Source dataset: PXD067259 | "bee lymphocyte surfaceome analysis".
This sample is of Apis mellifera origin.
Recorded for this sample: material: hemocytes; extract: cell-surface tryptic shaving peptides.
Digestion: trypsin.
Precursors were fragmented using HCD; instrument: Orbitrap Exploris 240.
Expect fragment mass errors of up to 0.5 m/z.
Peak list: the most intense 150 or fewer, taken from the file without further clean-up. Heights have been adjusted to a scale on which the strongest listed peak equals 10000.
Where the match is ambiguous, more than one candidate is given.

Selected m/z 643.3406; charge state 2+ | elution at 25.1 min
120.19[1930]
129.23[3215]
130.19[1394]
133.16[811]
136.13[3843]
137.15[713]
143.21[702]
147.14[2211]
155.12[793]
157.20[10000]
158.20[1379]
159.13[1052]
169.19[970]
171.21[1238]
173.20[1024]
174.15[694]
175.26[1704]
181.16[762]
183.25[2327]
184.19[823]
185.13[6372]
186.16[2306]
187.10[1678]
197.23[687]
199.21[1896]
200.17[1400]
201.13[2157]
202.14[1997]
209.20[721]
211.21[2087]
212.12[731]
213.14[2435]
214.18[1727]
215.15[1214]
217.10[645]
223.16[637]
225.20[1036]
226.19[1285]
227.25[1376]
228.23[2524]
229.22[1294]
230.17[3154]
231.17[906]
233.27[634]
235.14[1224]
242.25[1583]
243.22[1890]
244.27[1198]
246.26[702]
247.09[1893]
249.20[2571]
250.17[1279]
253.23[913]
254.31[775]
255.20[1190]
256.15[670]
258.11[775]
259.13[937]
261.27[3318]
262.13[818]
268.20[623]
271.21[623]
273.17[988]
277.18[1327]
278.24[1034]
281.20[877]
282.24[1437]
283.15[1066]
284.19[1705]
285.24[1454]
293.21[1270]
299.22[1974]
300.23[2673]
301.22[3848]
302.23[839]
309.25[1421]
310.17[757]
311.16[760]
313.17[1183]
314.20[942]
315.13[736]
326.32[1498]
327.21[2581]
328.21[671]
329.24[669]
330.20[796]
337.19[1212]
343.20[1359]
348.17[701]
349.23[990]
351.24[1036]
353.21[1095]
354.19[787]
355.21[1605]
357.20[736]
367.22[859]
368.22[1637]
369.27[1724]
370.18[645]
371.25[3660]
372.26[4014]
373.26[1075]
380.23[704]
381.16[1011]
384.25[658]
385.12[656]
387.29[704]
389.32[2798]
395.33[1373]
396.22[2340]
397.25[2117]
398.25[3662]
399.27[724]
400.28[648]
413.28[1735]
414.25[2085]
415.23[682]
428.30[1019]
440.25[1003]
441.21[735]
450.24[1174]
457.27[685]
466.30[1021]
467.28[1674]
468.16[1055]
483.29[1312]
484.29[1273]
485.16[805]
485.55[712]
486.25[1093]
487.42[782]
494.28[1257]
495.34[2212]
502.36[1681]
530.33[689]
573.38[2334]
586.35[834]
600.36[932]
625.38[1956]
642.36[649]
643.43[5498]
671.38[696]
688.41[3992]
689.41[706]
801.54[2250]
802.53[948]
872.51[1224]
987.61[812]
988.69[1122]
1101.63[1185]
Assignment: ALNDAIDAIQNK [near certain, 99%]
Formula: C54H92N16O20 | Calculated monoisotopic mass: 1284.6674 Da | Explained intensity: 30% | Cleavages seen: 10 of 11 | Protein match: Eukaryotic translation initiation factor 2 subunit 1 (LOC726500, A0A7M7MLU6) | Measured neutral mass: 1284.667 Da | Stretches of unproven order: A1-L2
Assigned peaks:
ion	m/z
y1-H2O	129.23
y1	147.14
a2	157.20
b2	185.13
y2-H2O	243.22
y2	261.27
a3	271.21
b3-H2O	281.20
b3-NH3	282.24
b3	299.22
y3-H2O	371.25
y3-NH3	372.26
y3-NH3 13C	373.26
y3	389.32
b4-H2O	396.22
b4	414.25
b4 13C	415.23
a5	457.27
b5-H2O	467.28
y4	502.36
y5	573.38
y6-NH3	671.38
y6	688.41
y6 13C	689.41
y7	801.54
y7 13C	802.53
y8	872.51
y9	987.61
y10	1101.63